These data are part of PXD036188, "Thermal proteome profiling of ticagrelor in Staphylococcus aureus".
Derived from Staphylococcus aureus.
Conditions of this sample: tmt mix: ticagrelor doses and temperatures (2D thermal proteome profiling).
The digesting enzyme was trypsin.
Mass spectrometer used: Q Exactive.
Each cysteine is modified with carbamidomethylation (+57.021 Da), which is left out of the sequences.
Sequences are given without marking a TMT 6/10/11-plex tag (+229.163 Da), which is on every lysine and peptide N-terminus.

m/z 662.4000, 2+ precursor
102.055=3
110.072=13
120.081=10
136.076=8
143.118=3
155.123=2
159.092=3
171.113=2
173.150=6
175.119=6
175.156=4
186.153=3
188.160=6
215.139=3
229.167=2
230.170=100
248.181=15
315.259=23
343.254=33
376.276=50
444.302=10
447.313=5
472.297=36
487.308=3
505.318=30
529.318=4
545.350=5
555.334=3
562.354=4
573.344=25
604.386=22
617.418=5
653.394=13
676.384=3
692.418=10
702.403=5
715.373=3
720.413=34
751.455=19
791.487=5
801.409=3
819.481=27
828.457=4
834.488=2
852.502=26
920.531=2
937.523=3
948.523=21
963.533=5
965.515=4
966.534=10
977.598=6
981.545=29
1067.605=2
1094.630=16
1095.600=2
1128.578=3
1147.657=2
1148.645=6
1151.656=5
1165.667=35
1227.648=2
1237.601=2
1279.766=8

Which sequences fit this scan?
LETFVEK, 0.99

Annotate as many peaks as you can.
imm. E 102.055
imm. F 120.081
tag ion 230.170
a1 315.259
b1 343.254
y1 376.276
a2 444.302
b2 472.297
y2-H2O 487.308
y2 505.318
a3 545.350
b3-H2O 555.334
b3 573.344
y3 604.386
precursor-H2O(2+) 653.394
a4 692.418
b4-H2O 702.403
b4 720.413
y4 751.455
a5 791.487
b5 819.481
y5-H2O 834.488
y5 852.502
a6 920.531
b6 948.523
y6-H2O 963.533
y6 981.545

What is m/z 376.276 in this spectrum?
The peak at m/z 376.276 comes from y1, that is, the last residue (K), charge 1+.